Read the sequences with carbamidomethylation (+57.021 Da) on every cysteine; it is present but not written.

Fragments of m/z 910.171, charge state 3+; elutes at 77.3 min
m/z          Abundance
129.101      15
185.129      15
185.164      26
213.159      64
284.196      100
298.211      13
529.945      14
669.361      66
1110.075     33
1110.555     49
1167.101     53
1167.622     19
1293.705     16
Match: VLALLGDSVTTDHISPAGAIKPGTPAAR
Match confidence: 60%
Observed mass: 2727.491 Da
What each peak is: 284.20: b3; 669.36: y7; 213.16: b2; 1110.08: y23^2; 185.16: a2; 1167.62: b12-18; 1293.71: y14; 185.13: int. LA; 298.21: int. LAL

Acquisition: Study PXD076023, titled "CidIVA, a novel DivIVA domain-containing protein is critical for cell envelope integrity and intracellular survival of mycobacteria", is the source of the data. Sample details: organism: Mycobacterium smegmatis; material: cell lysate immunoprecipitate; treatment: anti-FLAG pull-down; time: 12 h growth. Digestion: trypsin. Measured on orbitrap (HCD).